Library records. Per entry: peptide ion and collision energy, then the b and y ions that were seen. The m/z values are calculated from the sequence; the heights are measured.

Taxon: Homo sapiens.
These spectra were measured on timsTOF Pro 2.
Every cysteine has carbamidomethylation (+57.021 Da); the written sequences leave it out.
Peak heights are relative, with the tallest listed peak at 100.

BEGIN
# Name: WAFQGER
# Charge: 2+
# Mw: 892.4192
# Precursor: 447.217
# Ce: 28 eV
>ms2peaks
mz 258.124 abund 17 <b2>; mz 361.183 abund 25 <y3>; mz 405.192 abund 12 <b3>; mz 489.242 abund 21 <y4>; mz 636.310 abund 64 <y5>; mz 707.347 abund 100 <y6>
END

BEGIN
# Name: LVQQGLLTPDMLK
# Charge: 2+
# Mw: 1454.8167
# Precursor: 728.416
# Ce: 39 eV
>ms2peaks
mz 260.197 abund 33 <y2>; mz 341.218 abund 32 <b3>; mz 391.237 abund 46 <y3>; mz 469.277 abund 33 <b4>; mz 526.298 abund 40 <b5>; mz 603.317 abund 73 <y5>;
mz 639.382 abund 47 <b6>; mz 704.365 abund 100 <y6>; mz 752.466 abund 19 <b7>; mz 817.449 abund 87 <y7>; mz 853.514 abund 21 <b8>; mz 930.533 abund 4 <y8>;
mz 987.554 abund 51 <y9>; mz 1115.613 abund 33 <y10>; mz 1196.634 abund 14 <b11>; mz 1243.672 abund 13 <y11>; mz 1342.740 abund 25 <y12>
END

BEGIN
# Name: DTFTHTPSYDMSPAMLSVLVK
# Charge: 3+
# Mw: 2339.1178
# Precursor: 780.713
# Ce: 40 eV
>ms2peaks
mz 246.181 abund 38 <y2>; mz 359.265 abund 16 <y3>; mz 364.150 abund 17 <b3>; mz 458.334 abund 19 <y4>; mz 479.294 abund 99 <y9(2+)>; mz 522.810 abund 53 <y10(2+)>;
mz 525.730 abund 21 <b9(2+)>; mz 545.366 abund 29 <y5>; mz 583.243 abund 47 <b10(2+)>; mz 602.257 abund 60 <b5>; mz 658.450 abund 38 <y6>; mz 692.280 abund 27 <b12(2+)>;
mz 703.305 abund 38 <b6>; mz 740.806 abund 25 <b13(2+)>; mz 789.490 abund 56 <y7>; mz 819.417 abund 14 <y15(2+)>; mz 860.527 abund 36 <y8>; mz 887.389 abund 13 <b8>;
mz 898.387 abund 14 <b16(2+)>; mz 957.580 abund 100 <y9>; mz 1044.612 abund 22 <y10>; mz 1050.453 abund 33 <b9>; mz 1165.480 abund 54 <b10>; mz 1175.653 abund 24 <y11>;
mz 1290.680 abund 3 <y12>; mz 1296.520 abund 3 <b11>; mz 1383.552 abund 29 <b12>
END

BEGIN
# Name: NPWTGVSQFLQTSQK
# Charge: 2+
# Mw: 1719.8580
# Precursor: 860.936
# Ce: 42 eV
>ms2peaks
mz 362.203 abund 51 <y3>; mz 398.182 abund 43 <b3>; mz 463.251 abund 45 <y4>; mz 499.230 abund 100 <b4>; mz 556.251 abund 68 <b5>; mz 591.310 abund 39 <y5>;
mz 655.320 abund 25 <b6>; mz 704.394 abund 54 <y6>; mz 742.352 abund 55 <b7>; mz 851.462 abund 12 <y7>; mz 870.410 abund 45 <b8>; mz 979.521 abund 43 <y8>;
mz 1017.479 abund 33 <b9>; mz 1066.553 abund 95 <y9>; mz 1130.563 abund 29 <b10>; mz 1165.621 abund 38 <y10>; mz 1222.643 abund 33 <y11>; mz 1323.690 abund 65 <y12>;
mz 1509.770 abund 24 <y13>; mz 1574.760 abund 19 <b14>
END

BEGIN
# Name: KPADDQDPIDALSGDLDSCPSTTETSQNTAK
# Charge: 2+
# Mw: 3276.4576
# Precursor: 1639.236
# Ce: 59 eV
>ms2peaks
mz 770.332 abund 60 <b7>; mz 979.469 abund 78 <y9>; mz 1095.495 abund 48 <b10>; mz 1264.602 abund 37 <y12>; mz 1279.616 abund 100 <b12>; mz 1424.632 abund 9 <y13>
END